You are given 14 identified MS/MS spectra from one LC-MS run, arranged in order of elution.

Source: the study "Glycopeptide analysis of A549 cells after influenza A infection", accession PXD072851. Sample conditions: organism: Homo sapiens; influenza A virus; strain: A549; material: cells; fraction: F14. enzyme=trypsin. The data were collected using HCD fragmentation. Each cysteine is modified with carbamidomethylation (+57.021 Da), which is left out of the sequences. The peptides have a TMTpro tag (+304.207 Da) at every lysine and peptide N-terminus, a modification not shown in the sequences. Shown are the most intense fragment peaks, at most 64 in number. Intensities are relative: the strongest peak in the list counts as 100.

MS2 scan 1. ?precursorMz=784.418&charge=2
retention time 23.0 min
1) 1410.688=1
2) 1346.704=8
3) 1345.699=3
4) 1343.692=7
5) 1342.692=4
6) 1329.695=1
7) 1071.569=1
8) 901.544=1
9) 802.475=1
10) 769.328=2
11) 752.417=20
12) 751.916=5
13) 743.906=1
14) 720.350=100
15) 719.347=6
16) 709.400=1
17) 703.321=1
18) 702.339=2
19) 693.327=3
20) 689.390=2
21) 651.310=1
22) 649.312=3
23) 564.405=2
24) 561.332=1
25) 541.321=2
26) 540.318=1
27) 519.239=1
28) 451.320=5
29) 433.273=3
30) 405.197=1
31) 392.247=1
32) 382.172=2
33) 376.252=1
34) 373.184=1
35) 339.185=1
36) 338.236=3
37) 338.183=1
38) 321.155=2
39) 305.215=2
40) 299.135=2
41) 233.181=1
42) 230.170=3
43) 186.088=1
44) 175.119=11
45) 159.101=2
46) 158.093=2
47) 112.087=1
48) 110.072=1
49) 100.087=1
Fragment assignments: 175.12 is y1 | 433.27 is b1 | 561.33 is b2 | 689.39 is b3 | 802.48 is b4 | 901.54 is b5 | 158.09 is y1-NH3 | 751.92 is precursor-CH4SO++ | 112.09 is imm. R-NH3 | 305.22 is intact tag | 752.42 is precursor-CH4SO++ 13C
Shortlist: {"QQQLVSGM(+15.99)AER via the M+1 peak": 0.85}
Share of listed intensity explained: 21%
Species: Homo sapiens

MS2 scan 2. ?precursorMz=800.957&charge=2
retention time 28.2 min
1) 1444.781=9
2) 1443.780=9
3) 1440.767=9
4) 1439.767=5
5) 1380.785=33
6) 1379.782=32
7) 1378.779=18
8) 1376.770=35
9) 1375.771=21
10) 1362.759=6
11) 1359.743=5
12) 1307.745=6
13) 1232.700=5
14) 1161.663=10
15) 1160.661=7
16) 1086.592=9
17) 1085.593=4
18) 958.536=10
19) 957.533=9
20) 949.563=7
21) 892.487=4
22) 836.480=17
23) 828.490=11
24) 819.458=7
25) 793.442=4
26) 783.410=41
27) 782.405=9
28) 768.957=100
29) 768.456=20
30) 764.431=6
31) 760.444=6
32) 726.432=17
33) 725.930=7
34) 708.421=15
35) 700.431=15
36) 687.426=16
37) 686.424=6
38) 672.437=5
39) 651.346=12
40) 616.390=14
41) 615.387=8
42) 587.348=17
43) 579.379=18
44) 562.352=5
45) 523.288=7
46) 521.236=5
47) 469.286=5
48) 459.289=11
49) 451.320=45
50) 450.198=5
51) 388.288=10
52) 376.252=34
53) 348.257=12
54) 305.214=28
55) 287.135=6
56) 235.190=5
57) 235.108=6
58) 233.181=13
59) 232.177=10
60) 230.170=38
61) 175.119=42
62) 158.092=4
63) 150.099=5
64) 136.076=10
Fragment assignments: 451.32 is y1 | 579.38 is y2 | 708.42 is y3 | 836.48 is y4 | 949.56 is y5 | 376.25 is b1 | 523.29 is b2 | 651.35 is b3 | 764.43 is b4 | 892.49 is b5 | 562.35 is y2-NH3 | 819.46 is y4-NH3 | 1160.66 is y7-CH4SO | 459.29 is b2-CH4SO | 587.35 is b3-CH4SO | 700.43 is b4-CH4SO | 828.49 is b5-CH4SO | 957.53 is b6-CH4SO | 1085.59 is b7-CH4SO | 348.26 is a1 | 768.46 is precursor-CH4SO++ | 305.21 is intact tag | 768.96 is precursor-CH4SO++ 13C | 958.54 is b6-CH4SO 13C | 1086.59 is b7-CH4SO 13C | 1161.66 is y7-CH4SO 13C
Shortlist: {"AM(+15.99)QIQEQK via the M+1 peak": 0.99}
Share of listed intensity explained: 47%
Species: Homo sapiens

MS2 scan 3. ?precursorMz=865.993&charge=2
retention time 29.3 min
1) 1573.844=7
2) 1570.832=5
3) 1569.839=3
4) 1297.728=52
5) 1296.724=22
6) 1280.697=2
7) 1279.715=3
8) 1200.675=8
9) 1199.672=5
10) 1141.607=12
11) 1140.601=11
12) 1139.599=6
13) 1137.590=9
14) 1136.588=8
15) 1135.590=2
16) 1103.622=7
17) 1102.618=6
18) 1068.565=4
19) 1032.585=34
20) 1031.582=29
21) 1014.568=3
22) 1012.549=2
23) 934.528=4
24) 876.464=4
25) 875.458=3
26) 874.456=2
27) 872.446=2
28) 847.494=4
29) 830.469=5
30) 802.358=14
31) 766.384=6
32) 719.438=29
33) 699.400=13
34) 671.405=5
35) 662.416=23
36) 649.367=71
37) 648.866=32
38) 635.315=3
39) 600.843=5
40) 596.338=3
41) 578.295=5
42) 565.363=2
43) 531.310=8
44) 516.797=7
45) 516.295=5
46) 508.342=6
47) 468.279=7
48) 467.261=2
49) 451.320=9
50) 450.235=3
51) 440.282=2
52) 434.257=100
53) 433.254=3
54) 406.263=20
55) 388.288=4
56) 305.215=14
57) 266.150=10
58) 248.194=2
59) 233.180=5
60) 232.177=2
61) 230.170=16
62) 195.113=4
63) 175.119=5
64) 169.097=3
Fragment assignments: 451.32 is y1 | 508.34 is y2 | 565.36 is y3 | 662.42 is y4 | 719.44 is y5 | 847.49 is y6 | 934.53 is y7 | 1031.58 is y8 | 516.30 is y8++ | 1102.62 is y9 | 1199.67 is y10 | 1296.72 is y11 | 648.87 is y11++ | 434.26 is b1 | 531.31 is b2 | 699.40 is b4 | 1068.57 is b8 | 830.47 is y6-NH3 | 406.26 is a1 | 671.41 is a4 | 169.10 is int. PA | 195.11 is int. PP | 266.15 is int. PPA | 450.24 is int. PPAPS | 578.30 is int. PPAPSQ | 305.22 is intact tag | 516.80 is y8++ 13C | 649.37 is y11++ 13C | 1032.59 is y8 13C | 1103.62 is y9 13C | 1200.68 is y10 13C | 1297.73 is y11 13C
Shortlist: {"EPPAPSQGPGGK via the M+1 peak": 0.99}
Share of listed intensity explained: 77%
Species: Homo sapiens

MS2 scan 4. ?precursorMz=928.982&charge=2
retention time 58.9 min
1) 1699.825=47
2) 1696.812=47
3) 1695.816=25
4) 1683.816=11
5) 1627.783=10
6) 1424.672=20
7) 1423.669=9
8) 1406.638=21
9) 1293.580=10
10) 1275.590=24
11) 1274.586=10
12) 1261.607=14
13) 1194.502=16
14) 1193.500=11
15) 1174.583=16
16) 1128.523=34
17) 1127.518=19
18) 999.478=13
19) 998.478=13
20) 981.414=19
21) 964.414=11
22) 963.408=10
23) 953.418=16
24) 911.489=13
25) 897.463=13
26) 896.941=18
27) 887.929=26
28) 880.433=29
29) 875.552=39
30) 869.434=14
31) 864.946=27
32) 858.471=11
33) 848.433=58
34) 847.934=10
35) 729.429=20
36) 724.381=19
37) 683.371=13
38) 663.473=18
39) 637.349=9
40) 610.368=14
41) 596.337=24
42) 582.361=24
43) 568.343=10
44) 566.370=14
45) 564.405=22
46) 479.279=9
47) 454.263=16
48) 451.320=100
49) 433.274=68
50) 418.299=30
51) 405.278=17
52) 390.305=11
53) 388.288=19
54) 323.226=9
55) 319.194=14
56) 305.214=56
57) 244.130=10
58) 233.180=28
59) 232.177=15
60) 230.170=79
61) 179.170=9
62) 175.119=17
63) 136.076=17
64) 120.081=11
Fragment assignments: 451.32 is y1 | 582.36 is y2 | 729.43 is y3 | 858.47 is y4 | 1423.67 is y9 | 433.27 is b1 | 596.34 is b2 | 683.37 is b3 | 869.43 is b5 | 998.48 is b6 | 1127.52 is b7 | 1274.59 is b8 | 1406.64 is y9-NH3 | 405.28 is a1 | 568.34 is a2 | 120.08 is imm. F | 136.08 is imm. Y | 305.21 is intact tag | 999.48 is b6 13C | 1128.52 is b7 13C | 1275.59 is b8 13C | 1424.67 is y9 13C
Shortlist: {"QYSGEEEFMK via the M+1 peak": 0.90}
Share of listed intensity explained: 39%
Species: Homo sapiens

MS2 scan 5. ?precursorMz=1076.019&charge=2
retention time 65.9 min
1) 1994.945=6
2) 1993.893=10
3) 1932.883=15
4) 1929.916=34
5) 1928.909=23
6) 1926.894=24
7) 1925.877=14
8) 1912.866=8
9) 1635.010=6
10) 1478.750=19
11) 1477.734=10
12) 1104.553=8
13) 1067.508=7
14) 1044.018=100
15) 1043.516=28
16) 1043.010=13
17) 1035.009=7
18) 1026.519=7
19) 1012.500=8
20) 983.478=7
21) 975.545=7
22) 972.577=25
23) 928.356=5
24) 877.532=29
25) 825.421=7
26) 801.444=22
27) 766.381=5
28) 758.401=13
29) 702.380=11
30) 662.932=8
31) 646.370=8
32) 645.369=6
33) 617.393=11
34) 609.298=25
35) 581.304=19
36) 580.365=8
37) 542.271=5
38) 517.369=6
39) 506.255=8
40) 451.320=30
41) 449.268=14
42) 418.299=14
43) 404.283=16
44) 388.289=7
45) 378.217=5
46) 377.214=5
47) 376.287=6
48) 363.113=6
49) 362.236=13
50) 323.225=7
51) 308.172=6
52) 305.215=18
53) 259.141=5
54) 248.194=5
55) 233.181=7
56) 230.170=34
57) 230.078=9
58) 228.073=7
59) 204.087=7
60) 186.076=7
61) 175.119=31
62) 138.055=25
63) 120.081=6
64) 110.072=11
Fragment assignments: 175.12 is y1 | 377.21 is y3 | 506.26 is y4 | 766.38 is y6 | 1067.51 is y9 | 362.24 is b1 | 449.27 is b2 | 609.30 is b3 | 259.14 is y2-NH3 | 702.38 is y6-CH4SO | 1104.55 is y10-CH4SO | 581.30 is a3 | 1043.01 is precursor-CH4SO++ | 120.08 is imm. F | 305.22 is intact tag | 1043.52 is precursor-CH4SO++ 13C | 1044.02 is precursor-CH4SO++ 13C2
Shortlist: {"GSCPFQTATELM(+15.99)ETTR via the M+2 peak": 0.99}
Share of listed intensity explained: 36%
Species: Homo sapiens

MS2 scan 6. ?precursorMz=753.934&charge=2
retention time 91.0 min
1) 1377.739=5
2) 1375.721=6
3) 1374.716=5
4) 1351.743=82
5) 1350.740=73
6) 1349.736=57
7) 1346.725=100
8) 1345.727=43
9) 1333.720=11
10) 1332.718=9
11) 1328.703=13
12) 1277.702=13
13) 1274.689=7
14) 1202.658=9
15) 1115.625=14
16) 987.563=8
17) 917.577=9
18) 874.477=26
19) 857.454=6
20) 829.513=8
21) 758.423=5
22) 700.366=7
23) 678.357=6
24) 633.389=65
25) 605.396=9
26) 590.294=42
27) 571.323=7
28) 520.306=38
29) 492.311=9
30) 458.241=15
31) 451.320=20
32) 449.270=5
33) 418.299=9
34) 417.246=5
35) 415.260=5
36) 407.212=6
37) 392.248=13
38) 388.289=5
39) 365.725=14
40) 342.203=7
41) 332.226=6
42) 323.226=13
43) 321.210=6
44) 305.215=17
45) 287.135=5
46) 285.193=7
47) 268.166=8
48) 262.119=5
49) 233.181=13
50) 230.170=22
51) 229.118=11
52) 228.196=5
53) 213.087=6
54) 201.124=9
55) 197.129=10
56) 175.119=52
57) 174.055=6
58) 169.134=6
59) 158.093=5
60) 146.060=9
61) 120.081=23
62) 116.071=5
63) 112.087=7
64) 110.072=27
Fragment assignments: 175.12 is y1 | 417.25 is y3 | 678.36 is y5 | 874.48 is y7 | 987.56 is y8 | 1115.63 is y10 | 392.25 is b1 | 449.27 is b2 | 520.31 is b3 | 633.39 is b4 | 829.51 is b6 | 158.09 is y1-NH3 | 287.14 is y2-NH3 | 590.29 is y4-NH3 | 857.45 is y7-NH3 | 492.31 is a3 | 605.40 is a4 | 268.17 is int. PVA | 458.24 is int. PVAW(+3.99) | 571.32 is int. PVAW(+3.99)L | 700.37 is int. PVAW(+3.99)LE | 112.09 is imm. R-NH3 | 305.22 is intact tag
Shortlist: {"SGALPVAW(+3.99)LER": 0.90}
Share of listed intensity explained: 35%
Species: Homo sapiens

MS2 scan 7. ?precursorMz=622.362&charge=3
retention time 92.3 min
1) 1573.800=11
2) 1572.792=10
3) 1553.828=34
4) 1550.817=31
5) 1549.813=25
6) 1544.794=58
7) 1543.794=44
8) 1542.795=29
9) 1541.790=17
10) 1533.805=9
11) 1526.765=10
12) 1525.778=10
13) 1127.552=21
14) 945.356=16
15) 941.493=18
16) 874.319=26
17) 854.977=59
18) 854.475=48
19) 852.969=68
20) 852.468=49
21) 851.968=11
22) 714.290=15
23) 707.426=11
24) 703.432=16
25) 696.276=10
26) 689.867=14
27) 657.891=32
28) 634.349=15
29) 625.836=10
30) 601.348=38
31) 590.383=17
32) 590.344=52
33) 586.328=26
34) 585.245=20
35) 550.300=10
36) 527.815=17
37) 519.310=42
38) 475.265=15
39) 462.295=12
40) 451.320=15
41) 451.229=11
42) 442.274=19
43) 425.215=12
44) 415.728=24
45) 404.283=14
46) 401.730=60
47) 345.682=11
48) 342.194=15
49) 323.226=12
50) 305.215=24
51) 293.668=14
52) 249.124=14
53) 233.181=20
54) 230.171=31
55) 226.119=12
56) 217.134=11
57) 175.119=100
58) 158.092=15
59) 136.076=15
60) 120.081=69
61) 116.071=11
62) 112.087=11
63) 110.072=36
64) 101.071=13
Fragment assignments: 175.12 is y1 | 451.23 is y3 | 226.12 is y3++ | 550.30 is y4 | 941.49 is y7 | 1127.55 is y9 | 462.30 is b3++ | 527.82 is b4++ | 601.35 is b5++ | 657.89 is b6++ | 707.43 is b7++ | 158.09 is y1-NH3 | 112.09 is imm. R-NH3 | 120.08 is imm. F | 305.22 is intact tag
Shortlist: {"KGEMFLVFER via the M+1 peak": 0.99}
Share of listed intensity explained: 25%
Species: Homo sapiens

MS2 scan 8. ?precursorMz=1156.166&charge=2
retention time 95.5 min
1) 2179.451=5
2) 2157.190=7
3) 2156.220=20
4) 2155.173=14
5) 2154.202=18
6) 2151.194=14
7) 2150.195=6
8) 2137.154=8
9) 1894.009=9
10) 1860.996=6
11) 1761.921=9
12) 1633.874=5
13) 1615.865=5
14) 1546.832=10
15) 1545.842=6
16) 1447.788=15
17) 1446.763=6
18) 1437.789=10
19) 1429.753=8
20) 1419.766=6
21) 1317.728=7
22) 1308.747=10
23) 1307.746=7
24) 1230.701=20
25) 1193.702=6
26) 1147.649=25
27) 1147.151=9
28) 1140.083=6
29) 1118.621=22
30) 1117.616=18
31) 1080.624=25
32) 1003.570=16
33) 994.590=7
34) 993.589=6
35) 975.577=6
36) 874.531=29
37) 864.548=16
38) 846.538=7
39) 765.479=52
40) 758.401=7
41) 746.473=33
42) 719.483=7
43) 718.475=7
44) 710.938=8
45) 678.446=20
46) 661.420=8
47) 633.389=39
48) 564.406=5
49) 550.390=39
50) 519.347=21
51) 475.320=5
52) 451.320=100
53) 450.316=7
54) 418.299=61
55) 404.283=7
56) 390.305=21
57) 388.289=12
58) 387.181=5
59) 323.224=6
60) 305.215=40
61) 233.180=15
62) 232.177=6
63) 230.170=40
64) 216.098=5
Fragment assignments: 451.32 is y1 | 550.39 is y2 | 678.45 is y3 | 765.48 is y4 | 864.55 is y5 | 993.59 is y6 | 1080.62 is y7 | 1193.70 is y8 | 1307.75 is y9 | 418.30 is b1 | 519.35 is b2 | 633.39 is b3 | 746.47 is b4 | 874.53 is b5 | 1003.57 is b6 | 1117.62 is b7 | 1230.70 is b8 | 1317.73 is b9 | 1446.76 is b10 | 1545.84 is b11 | 661.42 is y3-NH3 | 846.54 is y5-H2O | 975.58 is y6-H2O | 1419.77 is y10-NH3 | 1546.83 is y11-H2O | 1429.75 is b10-NH3 | 390.31 is a1 | 718.48 is a4 | 1147.15 is precursor-NH3++ | 216.10 is int. TN | 305.22 is intact tag | 719.48 is a4 13C | 994.59 is y6 13C | 1118.62 is b7 13C | 1147.65 is precursor-NH3++ 13C | 1308.75 is y9 13C
Shortlist: {"LTNLQENLSEVSQVK via the M+1 peak": 0.99}
Share of listed intensity explained: 72%
Species: Homo sapiens

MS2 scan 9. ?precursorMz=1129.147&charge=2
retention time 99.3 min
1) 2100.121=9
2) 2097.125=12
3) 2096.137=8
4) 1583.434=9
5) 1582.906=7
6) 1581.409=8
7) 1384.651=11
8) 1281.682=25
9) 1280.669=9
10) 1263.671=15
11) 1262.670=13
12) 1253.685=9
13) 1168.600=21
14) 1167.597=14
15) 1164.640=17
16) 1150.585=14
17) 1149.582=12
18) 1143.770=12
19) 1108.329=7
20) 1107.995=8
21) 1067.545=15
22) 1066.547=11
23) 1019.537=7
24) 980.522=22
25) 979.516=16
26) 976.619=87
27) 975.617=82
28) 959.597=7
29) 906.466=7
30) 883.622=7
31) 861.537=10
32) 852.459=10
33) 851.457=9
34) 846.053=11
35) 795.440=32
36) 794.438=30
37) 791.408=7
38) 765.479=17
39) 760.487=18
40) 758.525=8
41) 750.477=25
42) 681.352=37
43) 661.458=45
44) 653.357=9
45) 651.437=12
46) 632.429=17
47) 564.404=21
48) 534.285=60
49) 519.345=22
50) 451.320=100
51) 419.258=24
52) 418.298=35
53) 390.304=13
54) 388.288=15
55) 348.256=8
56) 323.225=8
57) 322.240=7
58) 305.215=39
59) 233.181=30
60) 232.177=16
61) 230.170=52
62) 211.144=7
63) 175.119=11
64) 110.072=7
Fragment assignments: 451.32 is y1 | 564.40 is y2 | 651.44 is y3 | 765.48 is y4 | 975.62 is y6 | 419.26 is b1 | 534.29 is b2 | 681.35 is b3 | 794.44 is b4 | 851.46 is b5 | 979.52 is b6 | 1066.55 is b7 | 1167.60 is b8 | 1280.67 is b9 | 861.54 is y5-NH3 | 1149.58 is b8-H2O | 1262.67 is b9-H2O | 653.36 is a3 | 211.14 is int. IP | 305.22 is intact tag | 795.44 is b4 13C | 852.46 is b5 13C | 976.62 is y6 13C | 980.52 is b6 13C | 1067.55 is b7 13C | 1150.59 is b8-H2O 13C | 1168.60 is b8 13C | 1263.67 is b9-H2O 13C | 1281.68 is b9 13C
Shortlist: {"NDFIGQSTIPLNSLK via the M+2 peak": 0.90}
Share of listed intensity explained: 61%
Species: Homo sapiens

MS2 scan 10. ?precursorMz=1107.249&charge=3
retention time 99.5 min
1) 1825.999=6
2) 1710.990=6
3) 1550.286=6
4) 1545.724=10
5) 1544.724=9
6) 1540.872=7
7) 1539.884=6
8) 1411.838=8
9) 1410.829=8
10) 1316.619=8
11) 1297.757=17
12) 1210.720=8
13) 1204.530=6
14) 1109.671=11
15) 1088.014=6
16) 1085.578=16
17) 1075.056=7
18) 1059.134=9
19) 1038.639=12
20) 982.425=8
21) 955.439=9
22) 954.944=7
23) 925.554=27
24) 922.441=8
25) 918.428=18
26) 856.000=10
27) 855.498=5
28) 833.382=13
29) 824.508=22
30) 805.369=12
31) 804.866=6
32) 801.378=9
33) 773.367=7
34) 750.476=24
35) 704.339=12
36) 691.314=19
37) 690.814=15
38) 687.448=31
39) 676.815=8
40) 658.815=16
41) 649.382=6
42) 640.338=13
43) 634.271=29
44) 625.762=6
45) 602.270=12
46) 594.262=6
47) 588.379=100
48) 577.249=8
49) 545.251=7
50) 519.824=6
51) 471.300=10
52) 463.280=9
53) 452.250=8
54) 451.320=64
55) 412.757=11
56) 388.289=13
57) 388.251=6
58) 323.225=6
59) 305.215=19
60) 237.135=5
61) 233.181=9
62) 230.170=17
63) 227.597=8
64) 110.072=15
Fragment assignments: 451.32 is y1 | 588.38 is y2 | 687.45 is y3 | 824.51 is y4 | 412.76 is y4++ | 925.55 is y5 | 463.28 is y5++ | 1038.64 is y6 | 519.82 is y6++ | 1109.67 is y7 | 1210.72 is y8 | 1297.76 is y9 | 649.38 is y9++ | 1410.83 is y10 | 1539.88 is y11 | 855.50 is y13++ | 452.25 is b1 | 704.34 is b3 | 982.43 is b5 | 577.25 is b7++ | 634.27 is b8++ | 690.81 is b9++ | 804.87 is b11++ | 833.38 is b12++ | 640.34 is b3-CH4SO | 918.43 is b5-CH4SO | 625.76 is b8-NH3++ | 1316.62 is b9-CH4SO | 1544.72 is b11-CH4SO | 237.14 is int. HV | 110.07 is imm. H | 305.22 is intact tag | 691.31 is b9++ 13C | 805.37 is b11++ 13C | 856.00 is y13++ 13C | 1411.84 is y10 13C | 1545.72 is b11-CH4SO 13C
Shortlist: {"M(+15.99)HDYDGNNLLDGLELSTAITHVHK via the M+2 peak": 0.99}
Share of listed intensity explained: 71%
Species: Homo sapiens

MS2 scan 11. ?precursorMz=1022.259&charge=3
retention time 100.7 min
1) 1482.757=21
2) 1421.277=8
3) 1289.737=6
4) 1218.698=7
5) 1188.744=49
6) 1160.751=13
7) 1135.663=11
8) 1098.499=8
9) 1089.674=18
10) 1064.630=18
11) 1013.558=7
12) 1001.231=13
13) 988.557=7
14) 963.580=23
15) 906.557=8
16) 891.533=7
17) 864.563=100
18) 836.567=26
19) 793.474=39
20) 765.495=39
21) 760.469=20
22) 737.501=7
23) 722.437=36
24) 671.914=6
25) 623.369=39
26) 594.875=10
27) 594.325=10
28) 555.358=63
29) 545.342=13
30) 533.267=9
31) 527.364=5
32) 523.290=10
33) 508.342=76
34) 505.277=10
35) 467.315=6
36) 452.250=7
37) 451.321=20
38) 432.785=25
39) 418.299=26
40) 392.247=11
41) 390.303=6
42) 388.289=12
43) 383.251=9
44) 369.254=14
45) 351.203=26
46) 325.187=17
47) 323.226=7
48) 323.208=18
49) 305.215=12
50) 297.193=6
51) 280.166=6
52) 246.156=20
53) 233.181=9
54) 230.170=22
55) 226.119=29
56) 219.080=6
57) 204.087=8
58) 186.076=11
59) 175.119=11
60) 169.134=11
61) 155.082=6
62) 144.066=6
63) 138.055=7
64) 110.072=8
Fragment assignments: 451.32 is y1 | 508.34 is y2 | 623.37 is y3 | 722.44 is y4 | 793.47 is y5 | 906.56 is y6 | 963.58 is y7 | 1064.63 is y8 | 1135.66 is y9 | 418.30 is b1 | 555.36 is b2 | 765.50 is b4 | 383.25 is b4++ | 864.56 is b5 | 432.79 is b5++ | 1089.67 is b7 | 545.34 is b7++ | 1188.74 is b8 | 594.88 is b8++ | 671.91 is b10++ | 891.53 is b15++ | 1218.70 is y10-CH4SO | 1289.74 is y11-CH4SO | 390.30 is a1 | 527.36 is a2 | 737.50 is a4 | 836.57 is a5 | 1160.75 is a8 | 155.08 is int. PG | 219.08 is int. AM(+15.99) | 226.12 is int. PQ | 325.19 is int. VPQ | 351.20 is int. VPGP | 452.25 is int. PGPVT | 523.29 is int. PGPVTA | 110.07 is imm. H | 305.22 is intact tag
Shortlist: {"IHPLVPQVPGPVTAAM(+15.99)ATGLAVN(+0.98)GK via the M+1 peak": 0.90}
Share of listed intensity explained: 73%
Species: Homo sapiens

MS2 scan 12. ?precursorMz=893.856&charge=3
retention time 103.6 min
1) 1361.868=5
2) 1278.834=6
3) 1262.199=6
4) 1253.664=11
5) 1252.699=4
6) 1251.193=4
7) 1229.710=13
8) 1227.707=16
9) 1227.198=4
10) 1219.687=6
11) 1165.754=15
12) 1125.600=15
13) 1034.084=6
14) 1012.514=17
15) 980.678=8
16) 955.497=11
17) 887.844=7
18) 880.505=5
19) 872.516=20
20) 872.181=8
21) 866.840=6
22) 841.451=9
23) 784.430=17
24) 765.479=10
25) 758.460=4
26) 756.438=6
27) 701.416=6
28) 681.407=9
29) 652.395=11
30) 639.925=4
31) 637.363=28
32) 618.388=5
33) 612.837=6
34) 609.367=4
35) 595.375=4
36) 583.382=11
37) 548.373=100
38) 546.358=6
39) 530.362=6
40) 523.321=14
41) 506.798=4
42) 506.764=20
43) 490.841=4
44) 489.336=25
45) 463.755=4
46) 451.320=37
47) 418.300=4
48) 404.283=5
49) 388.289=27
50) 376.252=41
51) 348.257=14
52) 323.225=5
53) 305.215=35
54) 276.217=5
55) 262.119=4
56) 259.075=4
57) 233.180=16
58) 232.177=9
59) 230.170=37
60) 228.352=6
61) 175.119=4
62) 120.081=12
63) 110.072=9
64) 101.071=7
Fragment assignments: 451.32 is y1 | 548.37 is y2 | 980.68 is y3 | 490.84 is y3++ | 1165.75 is y5 | 583.38 is y5++ | 1278.83 is y6 | 639.93 is y6++ | 376.25 is b1 | 523.32 is b2 | 637.36 is b3 | 784.43 is b4 | 841.45 is b5 | 955.50 is b6 | 1012.51 is b7 | 1125.60 is b8 | 1253.66 is b9 | 530.36 is y2-H2O | 546.36 is y4-NH3++ | 348.26 is a1 | 609.37 is a3 | 756.44 is a4 | 872.18 is precursor-CH4SO+++ | 887.84 is precursor-NH3+++ | 262.12 is int. FN | 618.39 is int. GQK | 101.07 is imm. Q | 120.08 is imm. F | 305.22 is intact tag | 872.52 is precursor-CH4SO+++ 13C
Shortlist: {"AFNFGNGLQM(+15.99)LGQKPK via the M+1 peak": 0.90}
Share of listed intensity explained: 61%
Species: Homo sapiens

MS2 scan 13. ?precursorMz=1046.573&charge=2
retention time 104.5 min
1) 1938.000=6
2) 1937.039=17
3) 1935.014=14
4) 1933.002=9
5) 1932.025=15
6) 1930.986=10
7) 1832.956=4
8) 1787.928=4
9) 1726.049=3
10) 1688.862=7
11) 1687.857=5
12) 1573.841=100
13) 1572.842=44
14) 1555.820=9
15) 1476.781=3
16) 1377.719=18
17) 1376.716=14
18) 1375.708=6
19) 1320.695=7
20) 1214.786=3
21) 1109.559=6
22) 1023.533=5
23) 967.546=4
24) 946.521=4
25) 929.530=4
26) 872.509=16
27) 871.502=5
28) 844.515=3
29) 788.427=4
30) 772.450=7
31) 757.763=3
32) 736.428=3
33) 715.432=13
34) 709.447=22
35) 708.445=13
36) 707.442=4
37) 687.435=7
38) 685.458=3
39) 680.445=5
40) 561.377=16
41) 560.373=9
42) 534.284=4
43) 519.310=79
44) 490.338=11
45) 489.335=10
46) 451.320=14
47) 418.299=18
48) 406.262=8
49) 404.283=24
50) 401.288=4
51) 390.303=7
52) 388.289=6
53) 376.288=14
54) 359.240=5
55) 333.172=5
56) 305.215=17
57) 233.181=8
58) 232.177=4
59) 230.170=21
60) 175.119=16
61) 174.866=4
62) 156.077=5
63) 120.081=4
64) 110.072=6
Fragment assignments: 175.12 is y1 | 359.24 is y3 | 788.43 is y8 | 1109.56 is y11 | 1376.72 is y14 | 1572.84 is y16 | 1687.86 is y17 | 404.28 is b1 | 519.31 is b2 | 715.43 is b4 | 772.45 is b5 | 1555.82 is y16-NH3 | 376.29 is a1 | 687.44 is a4 | 120.08 is imm. F | 305.22 is intact tag | 1377.72 is y14 13C | 1573.84 is y16 13C | 1688.86 is y17 13C
Shortlist: {"VDPVGPLSFSGGVSELAR via the M+1 peak": 0.90}
Share of listed intensity explained: 53%
Species: Homo sapiens

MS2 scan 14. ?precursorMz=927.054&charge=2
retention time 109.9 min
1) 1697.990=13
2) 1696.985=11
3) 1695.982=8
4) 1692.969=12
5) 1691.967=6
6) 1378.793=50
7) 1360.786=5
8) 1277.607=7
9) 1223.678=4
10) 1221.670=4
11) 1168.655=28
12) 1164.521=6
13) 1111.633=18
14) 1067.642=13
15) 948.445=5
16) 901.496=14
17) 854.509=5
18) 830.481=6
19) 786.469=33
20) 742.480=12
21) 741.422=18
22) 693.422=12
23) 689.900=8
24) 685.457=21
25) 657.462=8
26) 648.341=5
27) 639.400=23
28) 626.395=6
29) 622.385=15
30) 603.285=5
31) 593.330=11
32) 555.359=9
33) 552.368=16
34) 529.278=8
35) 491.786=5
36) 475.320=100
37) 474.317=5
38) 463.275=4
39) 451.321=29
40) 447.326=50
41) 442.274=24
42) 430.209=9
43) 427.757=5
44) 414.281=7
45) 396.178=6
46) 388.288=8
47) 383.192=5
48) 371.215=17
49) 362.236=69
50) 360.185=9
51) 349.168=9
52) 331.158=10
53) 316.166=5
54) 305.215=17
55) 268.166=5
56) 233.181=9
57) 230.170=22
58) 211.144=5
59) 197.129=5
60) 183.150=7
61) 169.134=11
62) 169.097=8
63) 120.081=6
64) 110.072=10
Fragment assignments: 451.32 is y1 | 552.37 is y2 | 639.40 is y3 | 786.47 is y4 | 901.50 is y5 | 1111.63 is y7 | 1168.66 is y8 | 1378.79 is y10 | 689.90 is y10++ | 362.24 is b1 | 475.32 is b2 | 685.46 is b4 | 742.48 is b5 | 1067.64 is b8 | 1360.79 is y10-H2O | 447.33 is a2 | 657.46 is a4 | 183.15 is int. IP-CO | 211.14 is int. IP | 268.17 is int. PLG | 383.19 is int. GPLD | 593.33 is int. PLGPLD | 120.08 is imm. F | 305.22 is intact tag
Shortlist: {"GIPLGPLDFSTK": 0.99}
Share of listed intensity explained: 61%
Species: Homo sapiens